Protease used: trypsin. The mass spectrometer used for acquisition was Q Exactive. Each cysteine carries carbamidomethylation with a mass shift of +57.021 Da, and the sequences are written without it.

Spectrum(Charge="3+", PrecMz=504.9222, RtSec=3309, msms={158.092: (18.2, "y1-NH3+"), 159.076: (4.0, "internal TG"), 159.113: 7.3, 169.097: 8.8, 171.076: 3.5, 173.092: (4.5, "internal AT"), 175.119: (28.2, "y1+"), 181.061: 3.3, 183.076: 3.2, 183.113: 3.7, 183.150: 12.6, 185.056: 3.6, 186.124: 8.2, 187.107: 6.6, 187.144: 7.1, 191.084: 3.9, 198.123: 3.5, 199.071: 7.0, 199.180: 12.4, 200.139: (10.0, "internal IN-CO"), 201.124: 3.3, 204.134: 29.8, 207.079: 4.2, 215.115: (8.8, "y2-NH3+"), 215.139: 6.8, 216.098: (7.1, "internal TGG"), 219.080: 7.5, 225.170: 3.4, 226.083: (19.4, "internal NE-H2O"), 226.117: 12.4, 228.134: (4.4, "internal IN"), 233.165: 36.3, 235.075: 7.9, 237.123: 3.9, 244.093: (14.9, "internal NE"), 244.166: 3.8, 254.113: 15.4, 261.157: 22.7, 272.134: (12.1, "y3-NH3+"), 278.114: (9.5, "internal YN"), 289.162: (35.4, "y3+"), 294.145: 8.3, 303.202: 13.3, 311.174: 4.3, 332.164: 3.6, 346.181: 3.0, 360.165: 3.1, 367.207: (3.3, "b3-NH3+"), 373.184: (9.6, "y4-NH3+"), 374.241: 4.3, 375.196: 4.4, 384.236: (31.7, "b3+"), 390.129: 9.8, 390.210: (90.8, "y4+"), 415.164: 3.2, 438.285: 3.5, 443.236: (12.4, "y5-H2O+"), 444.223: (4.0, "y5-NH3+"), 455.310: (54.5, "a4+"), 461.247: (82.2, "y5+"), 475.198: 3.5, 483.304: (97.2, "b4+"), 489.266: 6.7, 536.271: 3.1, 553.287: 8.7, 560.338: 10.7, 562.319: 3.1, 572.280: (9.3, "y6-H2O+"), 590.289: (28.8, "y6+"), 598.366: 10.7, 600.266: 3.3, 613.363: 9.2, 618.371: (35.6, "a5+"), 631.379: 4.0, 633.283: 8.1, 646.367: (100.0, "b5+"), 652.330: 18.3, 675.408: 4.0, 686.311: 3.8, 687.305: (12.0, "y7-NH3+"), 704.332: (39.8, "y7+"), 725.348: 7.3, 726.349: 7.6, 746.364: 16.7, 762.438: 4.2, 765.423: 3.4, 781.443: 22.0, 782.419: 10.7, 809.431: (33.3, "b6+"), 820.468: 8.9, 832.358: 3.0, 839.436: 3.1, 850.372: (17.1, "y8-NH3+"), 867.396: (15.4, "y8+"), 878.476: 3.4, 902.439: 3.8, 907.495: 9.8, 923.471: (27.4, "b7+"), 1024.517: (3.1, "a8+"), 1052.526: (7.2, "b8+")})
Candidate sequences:
- RINVYYNEATGGR, almost certain, 99%
Mods: none; Elemental formula: C65H101N21O21; Calculated mass: 1511.7481 Da; Error: -2.2 ppm; Bonds covered: 9 of 12; Measured neutral mass: 1511.745 Da; Termini: one end was not made by the enzyme; Order not shown by the fragments: R1-N3